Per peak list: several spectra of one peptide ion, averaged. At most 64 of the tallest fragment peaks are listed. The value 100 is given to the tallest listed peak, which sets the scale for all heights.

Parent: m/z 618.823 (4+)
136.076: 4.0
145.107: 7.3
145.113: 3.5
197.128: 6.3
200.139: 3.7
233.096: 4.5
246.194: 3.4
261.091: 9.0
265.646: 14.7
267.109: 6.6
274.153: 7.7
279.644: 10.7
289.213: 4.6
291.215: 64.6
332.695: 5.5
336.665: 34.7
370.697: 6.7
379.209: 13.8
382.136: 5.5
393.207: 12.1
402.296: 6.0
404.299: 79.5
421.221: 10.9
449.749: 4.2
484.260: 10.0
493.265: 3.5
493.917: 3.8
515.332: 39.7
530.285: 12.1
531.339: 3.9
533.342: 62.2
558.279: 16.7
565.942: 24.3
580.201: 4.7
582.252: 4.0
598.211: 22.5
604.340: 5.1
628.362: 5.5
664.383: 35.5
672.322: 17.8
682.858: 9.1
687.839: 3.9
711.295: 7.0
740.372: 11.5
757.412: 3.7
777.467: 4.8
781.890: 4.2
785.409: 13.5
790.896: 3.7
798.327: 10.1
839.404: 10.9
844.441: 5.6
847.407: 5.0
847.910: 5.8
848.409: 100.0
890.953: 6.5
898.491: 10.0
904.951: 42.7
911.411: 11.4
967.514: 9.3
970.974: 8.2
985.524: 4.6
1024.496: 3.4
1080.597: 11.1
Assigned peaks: 291.215 [y1]; 404.299 [y2]; 533.342 [y3]; 664.383 [y4]; 332.695 [y4^2]; 777.467 [y5]; 687.839 [y10^2]; 844.441 [y13^2]; 274.153 [b1]; 421.221 [b2]; 558.279 [b3]; 279.644 [b3^2]; 672.322 [b4]; 336.665 [b4^2]; 785.409 [b5]; 393.207 [b5^2]; 898.491 [b6]; 449.749 [b6^2]; 985.524 [b7]; 493.265 [b7^2]; 682.858 [b10^2]; 740.372 [b11^2]; 493.917 [b11^3]; 790.896 [b12^2]; 848.409 [b13^2]; 565.942 [b13^3]; 904.951 [b14^2]; 515.332 [y3-H2O]; 967.514 [b7-H2O]; 484.260 [b7-H2O^2]; 1080.597 [b8-H2O]; 781.890 [b12-H2O^2]; 839.404 [b13-H2O^2]; 530.285 [a3]; 757.412 [a5]; 233.096 [ME-CO internal]; 261.091 [ME internal]; 267.109 [HE internal]; 382.136 [HED internal]; 145.107 [cleaved tag]
Shortlist:
1. [iTRAQ4plex]-EFHNILSIHEDTDLMELK[iTRAQ4plex] (99%)
Calculated mass: 2471.2610 Da; Explained intensity: 81%

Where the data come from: The sample was prepared from Plasmodium falciparum. The fragments were produced by HCD.